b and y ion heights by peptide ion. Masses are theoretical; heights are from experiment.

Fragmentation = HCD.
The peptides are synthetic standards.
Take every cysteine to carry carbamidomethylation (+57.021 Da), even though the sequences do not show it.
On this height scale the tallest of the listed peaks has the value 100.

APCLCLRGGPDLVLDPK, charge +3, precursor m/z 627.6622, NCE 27
[1409.703, 1] = b13
[1010.552, 1] = y10
[985.471, 1] = b9
[905.471, 4] = y16²⁺
[896.509, 1] = y8
[871.428, 2] = b7
[856.945, 22] = y15²⁺
[819.411, 35] = b15²⁺
[799.456, 1] = y7
[776.929, 12] = y14²⁺
[761.897, 2] = b14²⁺
[720.387, 9] = y13²⁺
[715.327, 1] = b6
[705.355, 11] = b13²⁺
[684.429, 2] = y6
[655.821, 12] = b12²⁺
[640.372, 2] = y12²⁺
[602.242, 1] = b5
[599.279, 7] = b11²⁺
[583.830, 1] = y11²⁺
[571.345, 1] = y5
[493.239, 1] = b9²⁺
[472.277, 1] = y4
[448.758, 1] = y8²⁺
[442.212, 3] = b4
[436.217, 1] = b7²⁺
[400.232, 1] = y7²⁺
[359.193, 1] = y3
[329.128, 7] = b3
[244.166, 100] = y2
[169.097, 7] = b2
[147.113, 5] = y1

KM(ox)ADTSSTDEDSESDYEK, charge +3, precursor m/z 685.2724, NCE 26
[1317.496, 6] = y11
[1216.449, 34] = y10
[1197.458, 7] = b11
[1101.422, 39] = y9
[1082.431, 14] = b10
[972.379, 100] = y8
[953.388, 43] = b9
[889.840, 4] = y16²⁺
[889.831, 4] = b16²⁺
[857.352, 82] = y7
[838.361, 33] = b8
[808.299, 4] = b15²⁺
[770.320, 47] = y6
[750.786, 3] = b14²⁺
[737.313, 43] = b7
[707.270, 3] = b13²⁺
[659.252, 5] = y11²⁺
[650.281, 46] = b6
[642.748, 11] = b12²⁺
[641.278, 85] = y5
[608.728, 5] = y10²⁺
[599.232, 11] = b11²⁺
[563.249, 22] = b5
[554.246, 20] = y4
[541.719, 11] = b10²⁺
[486.693, 2] = y8²⁺
[477.198, 15] = b9²⁺
[462.202, 10] = b4
[439.219, 26] = y3
[429.180, 8] = y7²⁺
[347.175, 5] = b3
[325.644, 2] = b6²⁺
[276.155, 18] = y2
[276.138, 4] = b2
[147.113, 17] = y1

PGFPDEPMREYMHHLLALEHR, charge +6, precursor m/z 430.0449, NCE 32
[988.569, 3] = y8
[851.510, 15] = y7
[738.426, 37] = y6
[660.290, 2] = b11²⁺
[644.994, 5] = y15³⁺
[625.342, 64] = y5
[612.643, 3] = y14³⁺
[563.317, 4] = y9²⁺
[554.305, 45] = y4
[514.237, 63] = b9²⁺
[514.230, 63] = b5
[494.788, 10] = y8²⁺
[441.220, 71] = y3
[426.259, 5] = y7²⁺
[399.203, 19] = b4
[369.716, 6] = y6²⁺
[330.194, 9] = y8³⁺
[313.174, 19] = y5²⁺
[312.178, 88] = y2
[302.150, 100] = b3
[277.656, 8] = y4²⁺
[175.119, 44] = y1
[156.593, 11] = y2²⁺
[155.081, 91] = b2

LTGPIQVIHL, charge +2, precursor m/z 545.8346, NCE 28
[977.578, 26] = y9
[959.567, 4] = b9
[876.530, 100] = y8
[822.508, 2] = b8
[819.509, 23] = y7
[722.456, 17] = y6
[709.424, 4] = b7
[609.372, 46] = y5
[489.293, 35] = y9²⁺
[481.313, 25] = y4
[480.287, 6] = b9²⁺
[438.769, 85] = y8²⁺
[410.258, 67] = y7²⁺
[382.245, 16] = y3
[369.213, 4] = b4
[361.732, 3] = y6²⁺
[272.160, 1] = b3
[269.161, 28] = y2
[215.139, 44] = b2
[132.102, 1] = y1

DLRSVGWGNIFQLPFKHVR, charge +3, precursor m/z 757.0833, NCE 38
[1373.696, 2] = b12
[1245.637, 7] = b11
[1171.673, 13] = y9
[1098.569, 13] = b10
[1024.605, 18] = y8
[985.485, 53] = b9
[896.547, 23] = y7
[871.442, 18] = b8
[814.421, 9] = b7
[783.462, 100] = y6
[686.410, 12] = y5
[628.341, 10] = b6
[623.322, 1] = b11²⁺
[586.340, 2] = y9²⁺
[571.320, 8] = b5
[549.788, 8] = b10²⁺
[539.341, 12] = y4
[493.246, 8] = b9²⁺
[472.251, 3] = b4
[448.777, 3] = y7²⁺
[436.225, 4] = b8²⁺
[411.246, 16] = y3
[407.714, 3] = b7²⁺
[392.235, 18] = y6²⁺
[385.219, 5] = b3
[343.708, 2] = y5²⁺
[274.187, 7] = y2
[229.118, 6] = b2
[206.127, 2] = y3²⁺
[175.119, 24] = y1

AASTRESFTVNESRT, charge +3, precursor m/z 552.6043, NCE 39
[1169.543, 2] = y10
[1050.521, 2] = b10
[1040.501, 2] = y9
[953.469, 3] = y8
[951.453, 15] = b9
[850.405, 17] = b8
[806.400, 15] = y7
[792.884, 6] = y14²⁺
[757.366, 26] = y13²⁺
[713.850, 3] = y12²⁺
[705.353, 33] = y6
[703.337, 16] = b7
[663.326, 3] = y11²⁺
[616.305, 4] = b6
[606.284, 100] = y5
[492.241, 24] = y4
[476.230, 1] = b9²⁺
[363.199, 54] = y3
[352.172, 1] = b7²⁺
[331.161, 1] = b4
[303.646, 1] = y5²⁺
[276.167, 5] = y2
[244.135, 3] = b5²⁺
[230.114, 2] = b3
[143.081, 26] = b2
[120.066, 4] = y1

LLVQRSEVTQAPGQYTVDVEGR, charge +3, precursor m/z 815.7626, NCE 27
[1291.628, 12] = y12
[1225.690, 67] = b11
[1220.591, 100] = y11
[1154.653, 13] = b10
[1123.538, 26] = y10
[1066.516, 13] = y9
[1026.594, 12] = b9
[938.458, 33] = y8
[925.547, 23] = b8
[810.405, 16] = y15²⁺
[775.394, 37] = y7
[674.347, 17] = y6
[613.349, 11] = b11²⁺
[610.799, 80] = y11²⁺
[577.830, 13] = b10²⁺
[575.278, 16] = y5
[460.251, 16] = y4
[227.175, 13] = b2
[175.119, 12] = y1

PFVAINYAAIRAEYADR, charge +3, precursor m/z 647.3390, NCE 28
[921.979, 38] = y16²⁺
[848.444, 100] = y15²⁺
[798.910, 80] = y14²⁺
[790.417, 1] = b14²⁺
[763.392, 29] = y13²⁺
[724.326, 1] = y6
[706.849, 25] = y12²⁺
[649.828, 6] = y11²⁺
[642.361, 1] = b6
[568.296, 3] = y10²⁺
[532.778, 2] = y9²⁺
[528.318, 2] = b5
[524.246, 2] = y4
[497.259, 1] = y8²⁺
[440.717, 1] = y7²⁺
[415.234, 10] = b4
[344.197, 15] = b3
[245.128, 40] = b2
[175.119, 8] = y1

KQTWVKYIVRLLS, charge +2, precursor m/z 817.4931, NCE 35
[1505.884, 7] = y12
[1377.825, 36] = y11
[1276.778, 32] = y10
[1090.698, 65] = y9
[991.630, 100] = y8
[934.515, 5] = b7
[863.535, 76] = y7
[764.972, 22] = b12²⁺
[753.446, 14] = y12²⁺
[700.472, 28] = y6
[689.416, 17] = y11²⁺
[651.888, 8] = b10²⁺
[643.356, 20] = b5
[638.892, 8] = y10²⁺
[587.388, 23] = y5
[545.853, 4] = y9²⁺
[544.288, 12] = b4
[496.319, 5] = y8²⁺
[488.319, 17] = y4
[358.208, 18] = b3
[257.161, 21] = b2
[219.134, 4] = y2
[106.050, 5] = y1

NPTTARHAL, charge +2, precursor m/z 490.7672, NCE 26
[778.395, 10] = b7
[769.432, 46] = y7
[668.384, 60] = y6
[641.337, 5] = b6
[567.336, 23] = y5
[496.299, 7] = y4
[433.746, 100] = y8²⁺
[425.220, 51] = b8²⁺
[389.701, 21] = b7²⁺
[385.219, 34] = y7²⁺
[340.198, 7] = y3
[313.151, 7] = b3
[212.103, 25] = b2
[203.139, 10] = y2

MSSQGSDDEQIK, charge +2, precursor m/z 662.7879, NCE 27
[1193.528, 15] = y11
[1106.496, 27] = y10
[1019.464, 9] = y9
[891.405, 100] = y8
[834.384, 25] = y7
[747.352, 11] = y6
[632.325, 8] = y5
[597.268, 13] = y11²⁺
[553.752, 25] = y10²⁺
[517.298, 8] = y4
[510.236, 10] = y9²⁺
[491.192, 5] = b5
[434.170, 9] = b4
[306.112, 4] = b3
[260.197, 4] = y2
[219.080, 21] = b2
[147.113, 12] = y1

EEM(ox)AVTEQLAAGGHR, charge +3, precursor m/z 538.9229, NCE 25
[1047.466, 1] = b9
[1039.528, 4] = y10
[938.480, 3] = y9
[934.382, 10] = b8
[809.438, 6] = y8
[806.324, 3] = b7
[743.359, 1] = y14²⁺
[681.379, 20] = y7
[678.838, 25] = y13²⁺
[677.281, 3] = b6
[605.320, 61] = y12²⁺
[576.233, 10] = b5
[569.802, 51] = y11²⁺
[568.295, 57] = y6
[520.268, 100] = y10²⁺
[497.258, 49] = y5
[477.165, 3] = b4
[469.744, 9] = y9²⁺
[426.221, 34] = y4
[406.128, 3] = b3
[405.222, 7] = y8²⁺
[369.199, 5] = y3
[341.193, 6] = y7²⁺
[312.178, 2] = y2
[284.651, 13] = y6²⁺
[259.092, 6] = b2
[249.133, 7] = y5²⁺
[213.614, 3] = y4²⁺
[175.119, 3] = y1

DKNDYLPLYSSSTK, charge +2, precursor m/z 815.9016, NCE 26
[1484.690, 1] = b13
[1387.674, 15] = y12
[1383.643, 1] = b12
[1273.631, 9] = y11
[1209.579, 1] = b10
[1158.604, 13] = y10
[1122.547, 4] = b9
[995.541, 25] = y9
[959.483, 3] = b8
[882.457, 100] = y8
[785.404, 3] = y7
[758.388, 10] = y13²⁺
[749.346, 33] = b6
[672.320, 9] = y6
[636.262, 11] = b5
[561.777, 1] = b9²⁺
[509.257, 13] = y5
[473.199, 16] = b4
[441.732, 1] = y8²⁺
[422.225, 5] = y4
[358.172, 9] = b3
[335.193, 3] = y3
[248.160, 3] = y2
[244.129, 17] = b2
[147.113, 3] = y1

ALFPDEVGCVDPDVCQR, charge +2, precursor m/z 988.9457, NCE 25
[1792.763, 1] = y15
[1645.694, 14] = y14
[1548.642, 2] = y13
[1514.683, 2] = b14
[1433.615, 2] = y12
[1415.615, 1] = b13
[1304.572, 10] = y11
[1205.504, 33] = y10
[1203.535, 6] = b11
[1148.482, 6] = y9
[1088.508, 4] = b10
[989.440, 20] = b9
[953.427, 1] = y16²⁺
[896.885, 44] = y15²⁺
[889.383, 19] = y7
[829.409, 2] = b8
[823.351, 100] = y14²⁺
[774.356, 34] = y6
[772.388, 10] = b7
[717.311, 1] = y12²⁺
[677.304, 1] = y5
[673.319, 5] = b6
[562.277, 5] = y4
[544.277, 1] = b5
[463.208, 8] = y3
[429.250, 1] = b4
[332.197, 5] = b3
[303.178, 1] = y2
[185.128, 6] = b2
[175.119, 2] = y1